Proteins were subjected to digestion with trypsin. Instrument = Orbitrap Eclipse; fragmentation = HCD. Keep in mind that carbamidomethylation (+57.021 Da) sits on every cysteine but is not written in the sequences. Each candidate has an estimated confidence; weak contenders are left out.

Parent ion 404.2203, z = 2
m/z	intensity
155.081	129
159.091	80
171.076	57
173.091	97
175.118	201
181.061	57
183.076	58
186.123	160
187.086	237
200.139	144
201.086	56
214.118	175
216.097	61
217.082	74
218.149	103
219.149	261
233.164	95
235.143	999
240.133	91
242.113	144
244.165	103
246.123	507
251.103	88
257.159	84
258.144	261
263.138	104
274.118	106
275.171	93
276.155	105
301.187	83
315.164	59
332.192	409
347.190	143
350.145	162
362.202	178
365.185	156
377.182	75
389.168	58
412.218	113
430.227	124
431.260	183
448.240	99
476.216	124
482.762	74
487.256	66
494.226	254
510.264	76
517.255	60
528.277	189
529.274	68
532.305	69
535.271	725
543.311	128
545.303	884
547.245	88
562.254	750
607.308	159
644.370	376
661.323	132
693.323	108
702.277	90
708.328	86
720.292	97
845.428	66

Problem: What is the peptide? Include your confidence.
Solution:
  YVNVGQK	secure, 99%

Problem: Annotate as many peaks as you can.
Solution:
a2 235.143
y2-H2O 257.159
y2-NH3 258.144
b2 263.138
y2 275.171
y3-NH3 315.164
y3 332.192
b3 377.182
y4 431.260
y5-NH3 528.277
y5 545.303
y6 644.370
b6 661.323

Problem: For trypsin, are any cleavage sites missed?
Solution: Zero missed sites.

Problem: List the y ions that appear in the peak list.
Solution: y2, y3, y4, y5 and y6.

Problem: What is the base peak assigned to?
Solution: The annotation at m/z 235.143 is a2, which stands for the first 2 residues (YV), charge 1+, minus CO.